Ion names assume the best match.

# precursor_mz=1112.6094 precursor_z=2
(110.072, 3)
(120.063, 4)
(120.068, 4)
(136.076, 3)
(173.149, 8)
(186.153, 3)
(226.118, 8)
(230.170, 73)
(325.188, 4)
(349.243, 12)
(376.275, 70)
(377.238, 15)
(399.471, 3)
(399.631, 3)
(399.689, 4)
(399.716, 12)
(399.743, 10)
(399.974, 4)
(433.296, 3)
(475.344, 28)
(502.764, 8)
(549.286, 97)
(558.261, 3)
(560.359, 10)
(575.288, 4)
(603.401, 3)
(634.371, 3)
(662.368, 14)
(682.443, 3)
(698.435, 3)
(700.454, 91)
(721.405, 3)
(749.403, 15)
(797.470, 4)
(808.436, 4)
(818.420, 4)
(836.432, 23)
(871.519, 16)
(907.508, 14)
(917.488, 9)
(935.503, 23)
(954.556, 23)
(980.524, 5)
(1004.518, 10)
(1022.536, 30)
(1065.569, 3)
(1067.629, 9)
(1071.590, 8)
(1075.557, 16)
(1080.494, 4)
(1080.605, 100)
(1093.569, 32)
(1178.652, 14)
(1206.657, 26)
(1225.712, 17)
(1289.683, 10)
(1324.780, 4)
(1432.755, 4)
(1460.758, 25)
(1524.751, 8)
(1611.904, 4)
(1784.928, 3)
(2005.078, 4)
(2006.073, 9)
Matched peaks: 1080.605 [prec-64^2+], 549.286 [b3], 700.454 [y4], 230.170 [cleaved tag], 376.275 [y1], 1093.569 [b9], 1022.536 [b8], 475.344 [y2], 1206.657 [b10], 1460.758 [b13-64], 954.556 [y7-64], 935.503 [b7], 836.432 [b6], 1225.712 [y10-64], 871.519 [y6], 1075.557 [b9-18], 749.403 [b5], 377.238 [b1], 907.508 [a7], 662.368 [b4], 349.243 [a1], 1004.518 [b8-18], 917.488 [b7-18], 1524.751 [b13], 226.118 [PQ internal], 808.436 [a6], 818.420 [b6-18], 1324.780 [y11-64], 797.470 [y5-17], 325.188 [PQV internal], 682.443 [y4-18], 721.405 [a5], 634.371 [a4], 1784.928 [b16-64], 603.401 [y3], 1065.569 [a9]
Suggested sequence: (+229.16)-FGDLSSVSAIM(+15.99)GNPQVK(+229.16)
Match probability: 0.99
Chemical formula: C92[13C]8H164N22[15N]2O30S
Monoisotopic mass: 2223.1975 Da
Mass error: +3.0 ppm
Intensity explained: 84%
Bonds covered: 14 of 16
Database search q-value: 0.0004
Order not shown by the fragments: G2-D3, G12-N13

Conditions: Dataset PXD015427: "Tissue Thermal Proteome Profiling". Origin (species): Rattus norvegicus. The enzyme used for digestion was trypsin. The instrument in this experiment was Q Exactive; ions were fragmented by HCD.